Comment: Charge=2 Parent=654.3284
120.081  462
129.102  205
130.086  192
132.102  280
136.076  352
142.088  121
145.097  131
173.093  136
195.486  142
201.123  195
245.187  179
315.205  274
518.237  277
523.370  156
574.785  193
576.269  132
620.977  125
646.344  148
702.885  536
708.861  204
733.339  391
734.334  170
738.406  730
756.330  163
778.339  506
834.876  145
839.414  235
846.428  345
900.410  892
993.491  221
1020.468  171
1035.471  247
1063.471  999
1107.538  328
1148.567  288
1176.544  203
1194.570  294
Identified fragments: F immonium = 120.08, y1 = 132.10, Y immonium = 136.08, b2 = 201.12, y2 = 245.19, y6 = 733.34, y7 = 846.43, b8 = 900.41, y8 = 993.49, a9 = 1035.47, b9 = 1063.47, y9 = 1107.54, a10 = 1148.57, b10 = 1176.54, y10 = 1194.57
First choice: LSNFISTDYIL + a sodium ion in place of a proton (+21.982 Da) (site open)
Match confidence: probable, 90%
Could also be: none close
Source protein: Glyceraldehyde-3-phosphate dehydrogenase (NADP(+)) (Celly_2751, F0RAZ1)
Protein's organism: Cellulophaga lytica

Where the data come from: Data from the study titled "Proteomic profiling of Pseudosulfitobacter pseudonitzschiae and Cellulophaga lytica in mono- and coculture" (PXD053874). Species in the dataset: Cellulophaga lytica and Pseudosulfitobacter pseudonitzschiae. Sample details: material: cells from agar colonies; medium: RMAR agar (1.2% agar). Enzyme used for proteolysis: trypsin. Which instrument and fragmentation? Orbitrap Exploris 480 and HCD.